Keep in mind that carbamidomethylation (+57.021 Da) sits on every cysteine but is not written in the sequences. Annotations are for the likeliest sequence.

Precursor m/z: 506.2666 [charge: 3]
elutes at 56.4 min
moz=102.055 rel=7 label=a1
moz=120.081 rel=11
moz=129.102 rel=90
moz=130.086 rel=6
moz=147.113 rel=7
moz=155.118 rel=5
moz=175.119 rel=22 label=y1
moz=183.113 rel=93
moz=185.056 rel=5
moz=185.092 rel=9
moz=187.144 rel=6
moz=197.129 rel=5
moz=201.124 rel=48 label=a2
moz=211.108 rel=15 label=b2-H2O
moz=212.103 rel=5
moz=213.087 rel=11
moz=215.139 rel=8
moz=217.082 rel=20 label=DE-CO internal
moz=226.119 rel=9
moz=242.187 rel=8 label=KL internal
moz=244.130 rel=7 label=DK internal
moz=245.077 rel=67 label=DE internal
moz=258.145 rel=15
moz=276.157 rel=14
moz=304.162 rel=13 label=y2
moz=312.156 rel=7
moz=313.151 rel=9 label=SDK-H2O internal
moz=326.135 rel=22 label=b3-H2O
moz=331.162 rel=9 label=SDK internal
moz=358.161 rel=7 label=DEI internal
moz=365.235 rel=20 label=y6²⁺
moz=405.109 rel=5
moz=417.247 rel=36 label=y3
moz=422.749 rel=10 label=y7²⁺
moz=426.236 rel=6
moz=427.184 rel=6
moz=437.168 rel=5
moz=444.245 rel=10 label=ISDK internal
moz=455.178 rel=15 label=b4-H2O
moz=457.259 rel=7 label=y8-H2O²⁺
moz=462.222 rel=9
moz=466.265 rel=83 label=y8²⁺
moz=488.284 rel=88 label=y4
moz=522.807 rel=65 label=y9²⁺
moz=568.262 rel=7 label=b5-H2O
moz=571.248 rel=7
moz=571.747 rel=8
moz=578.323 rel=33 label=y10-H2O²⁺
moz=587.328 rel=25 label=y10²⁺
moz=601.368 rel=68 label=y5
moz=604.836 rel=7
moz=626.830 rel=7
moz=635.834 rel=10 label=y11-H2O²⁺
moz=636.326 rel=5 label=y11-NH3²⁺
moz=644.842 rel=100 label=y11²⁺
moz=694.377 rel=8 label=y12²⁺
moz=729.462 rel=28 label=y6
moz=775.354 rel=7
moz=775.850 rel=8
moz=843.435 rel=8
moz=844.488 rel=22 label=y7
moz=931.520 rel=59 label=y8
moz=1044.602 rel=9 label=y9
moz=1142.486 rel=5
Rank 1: EVDEISDKLALER, 0.99
Modifications: none | Elemental formula: C64H109N17O25 | Calculated mass: 1515.7781 Da | Cleavages seen: 12 of 12 | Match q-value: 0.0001 | Protein match: SLH domain-containing protein (KIW84_022914, A0A9D4YFH8) | Order not fixed by the main ion series: none

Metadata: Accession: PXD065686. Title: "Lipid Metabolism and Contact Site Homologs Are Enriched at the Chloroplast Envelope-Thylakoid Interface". Taxonomy: Lathyrus oleraceus. Recorded for this sample: material: chloroplast membrane fraction; extract: sucrose gradient membrane fraction, in-gel tryptic digest. Protease used: trypsin. Instrument = Orbitrap Eclipse.